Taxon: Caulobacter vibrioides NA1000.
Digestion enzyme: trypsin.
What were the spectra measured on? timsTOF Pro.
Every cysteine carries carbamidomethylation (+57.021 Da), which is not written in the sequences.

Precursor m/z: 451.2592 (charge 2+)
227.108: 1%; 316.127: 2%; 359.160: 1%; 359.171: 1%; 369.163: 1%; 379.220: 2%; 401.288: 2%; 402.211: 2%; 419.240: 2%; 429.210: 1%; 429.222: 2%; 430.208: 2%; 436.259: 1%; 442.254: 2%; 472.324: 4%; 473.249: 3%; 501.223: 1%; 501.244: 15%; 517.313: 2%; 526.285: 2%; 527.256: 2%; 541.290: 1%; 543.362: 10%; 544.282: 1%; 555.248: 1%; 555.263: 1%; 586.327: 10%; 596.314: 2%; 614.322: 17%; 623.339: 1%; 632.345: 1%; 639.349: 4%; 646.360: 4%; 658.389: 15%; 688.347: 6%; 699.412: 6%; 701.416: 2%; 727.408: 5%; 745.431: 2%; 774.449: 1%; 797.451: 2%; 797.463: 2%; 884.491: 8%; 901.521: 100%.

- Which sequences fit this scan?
  1. SRDAAILR - highly likely, 90%

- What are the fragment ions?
  359.171 (b3); 401.288 (y3); 402.211 (a4); 430.208 (b4); 442.254 (prec-H2O++); 472.324 (y4); 473.249 (a5); 501.244 (b5); 543.362 (y5); 586.327 (a6); 596.314 (b6-H2O); 614.322 (b6); 658.389 (y6); 699.412 (a7); 727.408 (b7); 797.463 (y7-NH3); 901.521 (prec)

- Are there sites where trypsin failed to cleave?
  Yes: after R2 (1 in all).

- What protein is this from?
  Conserved hypothetical membrane protein (CCNA_03532, A0A0H3CDJ6), residues 6 to 13.

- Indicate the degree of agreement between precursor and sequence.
  The error is -11.4 ppm relative to the theoretical m/z of 451.2643.